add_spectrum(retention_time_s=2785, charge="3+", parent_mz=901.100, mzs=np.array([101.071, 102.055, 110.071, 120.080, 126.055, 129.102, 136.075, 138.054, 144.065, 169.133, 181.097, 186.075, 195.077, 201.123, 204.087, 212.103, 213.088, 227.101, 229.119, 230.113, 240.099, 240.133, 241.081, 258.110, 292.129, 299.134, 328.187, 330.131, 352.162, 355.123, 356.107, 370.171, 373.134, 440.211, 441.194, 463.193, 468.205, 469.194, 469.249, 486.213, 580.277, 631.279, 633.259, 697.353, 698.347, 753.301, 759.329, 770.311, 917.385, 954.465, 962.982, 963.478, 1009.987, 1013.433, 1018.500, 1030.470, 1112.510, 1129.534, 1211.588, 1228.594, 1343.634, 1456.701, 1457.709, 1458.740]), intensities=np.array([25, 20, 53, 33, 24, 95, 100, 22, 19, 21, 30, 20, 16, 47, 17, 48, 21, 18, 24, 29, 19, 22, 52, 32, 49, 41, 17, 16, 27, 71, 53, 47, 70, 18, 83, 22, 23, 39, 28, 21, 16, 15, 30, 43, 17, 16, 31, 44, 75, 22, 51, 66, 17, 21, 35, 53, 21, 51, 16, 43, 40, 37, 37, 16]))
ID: QEDIYQPNSAVLDVVIFHRDDNN
Reliability: 99%
Modifications: none; Molecular formula: C117H177N33O41; Calculated monoisotopic mass: 2700.2780 Da; Bonds covered: 12 of 22; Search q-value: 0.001; Order not fixed by the main ion series: Q1-E2, Y5-Q6, P7-V11, R19-N23
Fragment annotation:
136.075  Y immonium
917.385  y7
355.123  b3-H2O
373.134  b3
963.478  y17^2+ 13C
110.071  H immonium
356.107  b3-NH3
1030.470  y8
241.081  b2-NH3
1129.534  y9
962.982  y17^2+
292.129  internal YQ
212.103  internal PN
370.171  internal PNSA
201.123  internal DI-CO
770.311  y6
1228.594  y10
299.134  internal PNS
1343.634  y11
469.194  b4-NH3
1457.709  y12 13C
1456.701  y12
1018.500  y18-NH3^2+
120.080  F immonium
258.110  b2
759.329  b6-H2O
633.259  y5
230.113  a2
101.071  a1
229.119  internal DI
468.205  b4-H2O
954.465  y17-NH3^2+
1013.433  y8-NH3
486.213  b4
1112.510  y9-NH3
102.055  E immonium
240.099  b2-H2O
328.187  internal VLD
1211.588  y10-NH3
753.301  y6-NH3
631.279  b5-H2O

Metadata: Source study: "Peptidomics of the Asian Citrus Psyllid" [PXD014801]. The biological material was derived from Diaphorina citri. No protease digestion was performed before the peptides were measured. Measured on Orbitrap Fusion Lumos.